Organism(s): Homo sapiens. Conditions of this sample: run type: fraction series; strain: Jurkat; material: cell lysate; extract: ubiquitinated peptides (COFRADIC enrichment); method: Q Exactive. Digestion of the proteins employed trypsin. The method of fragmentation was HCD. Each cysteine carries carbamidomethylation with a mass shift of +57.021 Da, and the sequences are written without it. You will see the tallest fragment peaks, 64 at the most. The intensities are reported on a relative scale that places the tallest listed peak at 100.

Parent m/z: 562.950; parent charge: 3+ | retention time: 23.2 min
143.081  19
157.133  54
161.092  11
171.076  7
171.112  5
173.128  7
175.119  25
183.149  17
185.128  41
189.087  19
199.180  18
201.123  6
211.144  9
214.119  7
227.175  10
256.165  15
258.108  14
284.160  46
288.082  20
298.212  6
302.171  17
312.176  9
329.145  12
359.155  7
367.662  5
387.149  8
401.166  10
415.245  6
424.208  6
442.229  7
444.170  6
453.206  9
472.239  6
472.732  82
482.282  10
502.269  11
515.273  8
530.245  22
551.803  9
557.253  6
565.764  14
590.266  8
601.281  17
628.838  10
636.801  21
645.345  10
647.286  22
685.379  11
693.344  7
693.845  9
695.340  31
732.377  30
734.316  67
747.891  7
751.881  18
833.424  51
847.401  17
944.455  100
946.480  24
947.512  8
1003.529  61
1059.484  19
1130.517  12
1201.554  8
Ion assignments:
143.081	internal AA
157.133	internal LA-CO
161.092	a(2)
171.076	b(2)-H2O
173.128	internal SI-CO
175.119	y(1)
183.149	internal PI-CO
185.128	internal LA
189.087	b(2)
199.180	internal IL-CO
201.123	internal SI
211.144	internal PI
214.119	internal AAA
227.175	internal IL
256.165	internal LAA
258.108	internal AAN[Deamidated]
284.160	b(3)-H2O
298.212	internal ILA
302.171	b(3)
329.145	internal AAAN[Deamidated]
367.662	y(6)^2
424.208	y(7)^2
453.206	y(3)
472.732	y(8)^2
530.245	y(9)^2
557.253	y(10)-NH3^2
565.764	y(10)^2
590.266	y(4)
601.281	y(11)^2
636.801	y(12)^2
647.286	y(5)
693.344	y(13)^2
693.845	y(13)^2 13C
734.316	y(6)
847.401	y(7)
944.455	y(8)
1059.484	y(9)
1130.517	y(10)
1201.554	y(11)
First choice: TSILAAAN[Deamidated]PISGHYDR 99%
PTMs: deamidation on N8
Formula: C73H115N21O25
Calculated mass: 1685.8373 Da
Intensity explained: 68%
From protein: DNA replication licensing factor MCM6 (MCM6, Q14566)
Protein positions: 497-512
Precursor neutral mass: 1685.828 Da